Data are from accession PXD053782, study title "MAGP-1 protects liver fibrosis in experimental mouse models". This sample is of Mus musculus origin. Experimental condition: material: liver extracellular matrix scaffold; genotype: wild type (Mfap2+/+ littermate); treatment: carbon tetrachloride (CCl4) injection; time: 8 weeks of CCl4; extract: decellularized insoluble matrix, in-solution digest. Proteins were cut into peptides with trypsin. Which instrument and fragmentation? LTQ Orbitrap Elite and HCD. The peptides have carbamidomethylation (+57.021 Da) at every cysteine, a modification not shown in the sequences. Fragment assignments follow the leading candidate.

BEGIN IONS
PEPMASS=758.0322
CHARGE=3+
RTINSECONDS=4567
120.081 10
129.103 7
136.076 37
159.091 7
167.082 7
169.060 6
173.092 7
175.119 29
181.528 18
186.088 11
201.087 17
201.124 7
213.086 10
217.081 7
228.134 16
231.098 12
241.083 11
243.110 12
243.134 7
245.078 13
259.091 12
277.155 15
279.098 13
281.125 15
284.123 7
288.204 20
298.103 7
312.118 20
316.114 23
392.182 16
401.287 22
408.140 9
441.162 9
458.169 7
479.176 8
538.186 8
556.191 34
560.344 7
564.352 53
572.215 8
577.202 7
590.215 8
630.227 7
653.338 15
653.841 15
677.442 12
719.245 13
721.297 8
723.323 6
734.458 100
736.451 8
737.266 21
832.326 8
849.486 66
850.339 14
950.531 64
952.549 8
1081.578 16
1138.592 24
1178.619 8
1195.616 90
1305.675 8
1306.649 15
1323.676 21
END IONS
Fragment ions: {"175.119": "y1 +R", "288.204": "y2 +L", "401.287": "y3 +L", "564.352": "y4 +Y", "677.442": "y5 +L", "734.458": "y6 +G", "849.486": "y7 +D", "950.531": "y8 +T", "1081.578": "y9 +M", "1138.592": "y10 +G", "1195.616": "y11 +G", "1323.676": "y12 +Q", "259.091": "b2 +EE", "737.266": "b6", "850.339": "b7 +L", "1305.675": "y12-H2O", "1306.649": "y12-NH3", "653.338": "y12-H2O++", "241.083": "b2-H2O", "312.118": "b3-H2O", "441.162": "b4-H2O", "556.191": "b5-H2O", "719.245": "b6-H2O", "832.326": "b7-H2O", "231.098": "a2", "173.092": "int(EA-CO)", "186.088": "int(QG)", "201.087": "int(EA)", "217.081": "int(TD)", "228.134": "int(VQ)", "243.110": "int(QGG)", "245.078": "int(ED)", "277.155": "int(YL)", "279.098": "int(DY)", "298.103": "int(AED-H2O)", "316.114": "int(AED)", "392.182": "int(DYL)", "408.140": "int(EDY)", "479.176": "int(AEDY)", "136.076": "imm Y", "653.841": "y12-H2O++ iso1"}
Proposed sequence: EEAEDYLVQGGMTDGLYLLR (99%)
Precursor mass error: +0.8 ppm | Source protein: Tyrosine-protein kinase SYK (Syk, P48025) | Residues: 22-41 | Taxon: Mus musculus | Neutral mass: 2271.075 Da | Order not fixed by the main ion series: A3-Y6